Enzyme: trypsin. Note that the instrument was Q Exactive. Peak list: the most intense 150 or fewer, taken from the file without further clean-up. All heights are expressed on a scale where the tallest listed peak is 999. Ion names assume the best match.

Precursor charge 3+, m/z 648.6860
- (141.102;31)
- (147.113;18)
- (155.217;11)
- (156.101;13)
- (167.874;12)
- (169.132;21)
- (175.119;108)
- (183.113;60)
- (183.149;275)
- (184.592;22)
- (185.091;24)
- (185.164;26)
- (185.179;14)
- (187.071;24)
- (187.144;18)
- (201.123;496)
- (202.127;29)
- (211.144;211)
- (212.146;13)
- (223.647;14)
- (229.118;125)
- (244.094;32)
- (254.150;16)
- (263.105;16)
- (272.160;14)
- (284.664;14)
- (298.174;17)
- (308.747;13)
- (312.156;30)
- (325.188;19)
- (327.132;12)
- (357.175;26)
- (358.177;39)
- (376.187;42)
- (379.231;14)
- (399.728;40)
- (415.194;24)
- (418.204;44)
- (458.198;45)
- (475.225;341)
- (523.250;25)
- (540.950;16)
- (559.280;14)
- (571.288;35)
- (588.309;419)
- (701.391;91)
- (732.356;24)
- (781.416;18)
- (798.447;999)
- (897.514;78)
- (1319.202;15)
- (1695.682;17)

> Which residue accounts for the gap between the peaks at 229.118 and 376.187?
The step is 147.069; phenylalanine (F) has residue mass 147.068 and matches it.

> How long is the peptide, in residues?
A total of 19 residues.

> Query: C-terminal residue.
Arginine, R.

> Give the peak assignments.
y1 +R 175.119; y4 +GGE 418.204; y5 +G 475.225; y6 +I 588.309; y7 +I 701.391; y8 +P 798.447; y8 2+ 399.728; y9 +V 897.514; b2 +DL 229.118; b3 +F 376.187; b7 732.356; y5-NH3 458.198; y6-NH3 571.288; y8-NH3 781.416; b3-H2O 358.177; a2 201.123; int(PI-CO) 183.149; int(DA) 187.071; int(PI) 211.144; int(DAG) 244.094; int(GLT-H2O) 254.150; int(FD) 263.105; int(GLT) 272.160; int(DAGL) 357.175; a2 M+1 202.127; int(PI) M+1 212.146

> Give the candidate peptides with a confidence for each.
DLFDAGLTTIVPIIGGGER, high

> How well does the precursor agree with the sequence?
We calculate m/z 648.6861, so the error is -0.1 ppm.